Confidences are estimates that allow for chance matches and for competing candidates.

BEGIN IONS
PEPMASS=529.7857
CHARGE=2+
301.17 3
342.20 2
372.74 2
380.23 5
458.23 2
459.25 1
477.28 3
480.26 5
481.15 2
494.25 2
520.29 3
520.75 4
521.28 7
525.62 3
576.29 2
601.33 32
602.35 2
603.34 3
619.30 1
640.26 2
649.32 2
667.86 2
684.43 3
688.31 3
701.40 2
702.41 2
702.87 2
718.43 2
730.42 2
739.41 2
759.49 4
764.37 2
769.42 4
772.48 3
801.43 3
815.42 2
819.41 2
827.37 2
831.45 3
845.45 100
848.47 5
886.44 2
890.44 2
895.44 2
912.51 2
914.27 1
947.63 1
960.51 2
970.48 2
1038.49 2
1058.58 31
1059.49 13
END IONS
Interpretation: VNPFPK[hydroxyisobutyryl]DR (0.85); or none of these (0.15)
Molecular formula: C48H75N13O14; Error: +1.1 ppm; Cleavages seen: 3 of 7; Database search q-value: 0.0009; From protein: Glutaminase kidney isoform, mitochondrial (Gls, D3Z7P3); Residues: 616-623; Neutral mass: 1057.557 Da
What each peak is: 301.17 y4++, 521.28 parent-NH3++, 601.33 y4, 769.42 b6, 845.45 y6

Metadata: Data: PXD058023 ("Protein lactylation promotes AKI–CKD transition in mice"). Material from Mus musculus was analysed. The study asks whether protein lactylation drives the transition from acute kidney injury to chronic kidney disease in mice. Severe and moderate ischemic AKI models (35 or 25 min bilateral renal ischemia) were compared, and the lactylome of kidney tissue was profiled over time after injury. Recorded for this sample: material: kidney. Enzymatic digestion was performed using trypsin. Spectra from timsTOF Pro. The peak lists were processed by MaxQuant, which moves fragments of known charge to their 1+ m/z.